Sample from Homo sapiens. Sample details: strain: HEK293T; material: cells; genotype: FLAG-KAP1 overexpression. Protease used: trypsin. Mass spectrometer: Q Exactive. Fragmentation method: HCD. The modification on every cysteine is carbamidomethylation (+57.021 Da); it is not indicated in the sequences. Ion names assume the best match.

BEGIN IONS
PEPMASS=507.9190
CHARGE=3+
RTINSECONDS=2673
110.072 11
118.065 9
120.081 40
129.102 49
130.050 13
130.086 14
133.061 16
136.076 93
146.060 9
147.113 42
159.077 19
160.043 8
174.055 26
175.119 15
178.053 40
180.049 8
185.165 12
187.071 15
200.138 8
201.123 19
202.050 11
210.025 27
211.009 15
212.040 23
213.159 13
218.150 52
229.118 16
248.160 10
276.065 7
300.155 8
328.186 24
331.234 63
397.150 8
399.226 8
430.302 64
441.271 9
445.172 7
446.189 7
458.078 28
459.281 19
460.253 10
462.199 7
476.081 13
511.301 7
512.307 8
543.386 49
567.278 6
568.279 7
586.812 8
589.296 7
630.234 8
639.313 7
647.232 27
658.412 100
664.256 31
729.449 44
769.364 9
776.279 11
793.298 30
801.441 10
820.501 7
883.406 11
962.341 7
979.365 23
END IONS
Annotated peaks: y1 +K at 147.113, y2 +A at 218.150, y3 +L at 331.234, y4 +V at 430.302, y5 +L at 543.386, y6 +D at 658.412, y7 +A at 729.449, b3 +W[Dioxidation]KD at 462.199, b5 +SD at 664.256, b6 +E at 793.298, b6²⁺ at 397.150, b8 +AD at 979.365, y1-H2O at 129.102, y1-NH3 at 130.086, y2-H2O at 200.138, y2-NH3 at 201.123, b3-NH3 at 445.172, b5-NH3 at 647.232, b6-NH3 at 776.279, b8-NH3 at 962.341, int AD-CO at 159.077, int LV-CO at 185.165, int AD at 187.071, int LV at 213.159, int DL at 229.118, int ADL at 300.155, int DLV at 328.186, int ADLV at 399.226, int DLVL at 441.271, int KDSD at 446.189
Plausible peptides: {"W[Dioxidation]KDSDEADLVLAK": 0.90}
Formula: C66H104N16O25
Precursor mass error: -0.4 ppm
Share of listed intensity explained: 59%
Protein's organism: Homo sapiens
Precursor neutral mass: 1520.735 Da